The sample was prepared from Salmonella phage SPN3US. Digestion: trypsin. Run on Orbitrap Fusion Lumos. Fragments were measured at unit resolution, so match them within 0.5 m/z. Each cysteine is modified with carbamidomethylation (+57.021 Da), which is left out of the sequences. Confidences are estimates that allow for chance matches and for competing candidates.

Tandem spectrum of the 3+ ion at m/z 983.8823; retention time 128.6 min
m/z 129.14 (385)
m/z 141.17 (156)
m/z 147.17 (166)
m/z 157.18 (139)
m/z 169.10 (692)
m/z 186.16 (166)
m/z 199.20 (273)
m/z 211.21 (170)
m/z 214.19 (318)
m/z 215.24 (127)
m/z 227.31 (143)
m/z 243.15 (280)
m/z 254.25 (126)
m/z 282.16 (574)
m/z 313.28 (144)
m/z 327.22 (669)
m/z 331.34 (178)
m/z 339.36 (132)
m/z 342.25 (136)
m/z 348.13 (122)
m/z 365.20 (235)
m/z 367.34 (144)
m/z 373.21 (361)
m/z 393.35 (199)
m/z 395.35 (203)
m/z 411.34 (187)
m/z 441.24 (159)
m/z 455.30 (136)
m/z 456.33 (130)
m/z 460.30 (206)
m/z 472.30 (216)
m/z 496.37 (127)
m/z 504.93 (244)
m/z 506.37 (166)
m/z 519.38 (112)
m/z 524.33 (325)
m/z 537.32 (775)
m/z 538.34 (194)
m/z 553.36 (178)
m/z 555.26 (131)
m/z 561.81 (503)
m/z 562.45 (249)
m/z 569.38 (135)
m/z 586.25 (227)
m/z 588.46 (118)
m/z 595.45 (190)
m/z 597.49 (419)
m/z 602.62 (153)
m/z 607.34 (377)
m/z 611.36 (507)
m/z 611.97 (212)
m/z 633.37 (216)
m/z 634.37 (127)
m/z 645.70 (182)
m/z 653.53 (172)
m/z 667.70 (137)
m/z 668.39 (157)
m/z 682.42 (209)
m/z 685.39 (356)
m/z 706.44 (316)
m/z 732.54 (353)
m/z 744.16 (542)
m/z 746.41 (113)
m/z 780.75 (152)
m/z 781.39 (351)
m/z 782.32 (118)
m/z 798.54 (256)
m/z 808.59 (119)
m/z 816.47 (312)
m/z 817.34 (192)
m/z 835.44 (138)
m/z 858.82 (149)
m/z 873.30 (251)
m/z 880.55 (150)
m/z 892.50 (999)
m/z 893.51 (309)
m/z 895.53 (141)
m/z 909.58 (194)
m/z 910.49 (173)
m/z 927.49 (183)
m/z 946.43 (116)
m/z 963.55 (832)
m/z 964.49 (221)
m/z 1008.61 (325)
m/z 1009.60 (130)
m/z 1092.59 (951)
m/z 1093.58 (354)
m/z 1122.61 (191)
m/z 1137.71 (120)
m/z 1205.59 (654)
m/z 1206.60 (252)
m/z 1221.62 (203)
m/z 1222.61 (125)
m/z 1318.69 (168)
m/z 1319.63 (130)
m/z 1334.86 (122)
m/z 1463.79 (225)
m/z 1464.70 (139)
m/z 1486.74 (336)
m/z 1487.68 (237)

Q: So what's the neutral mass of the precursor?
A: 2948.625 Da = 3 × (m/z − 1.00728).

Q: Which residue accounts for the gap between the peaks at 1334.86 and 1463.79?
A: With a residue mass of 129.04, glutamate (E) matches the gap of 128.93.

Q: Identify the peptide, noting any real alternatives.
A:
  PTKPLPFQVNVIEPAILEAGEVFEAIK 99%

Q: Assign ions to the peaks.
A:
892.50	y8
1092.59	y10
963.55	y9
537.32	b5
327.22	b3
1205.59	y11
744.16	y14²⁺
611.36	b11²⁺
561.81	b10²⁺
129.14	y1-H2O
607.34	y5
1093.58	y10 M+1
732.54	b13²⁺
781.39	b7 or b14²⁺
1486.74	y14
1008.61	b9
706.44	y6
816.47	b15²⁺
893.51	y8 M+1
243.15	y2-NH3
199.20	b2
1206.60	y11 M+1
873.30	b16²⁺
504.93	b9²⁺
1487.68	y14 M+1
1463.79	b13
964.49	y9 M+1
460.30	y4
1221.62	b11
538.34	b5 M+1
909.58	b8
1122.61	b10 or b21²⁺
331.34	y3
1318.69	y12
147.17	y1
313.28	y3-H2O
1464.70	b13 M+1
835.44	y7
455.30	b8²⁺
1319.63	y12 M+1
1009.60	b9 M+1
1222.61	b11 M+1
1334.86	b12
808.59	y15²⁺
519.38	b5-H2O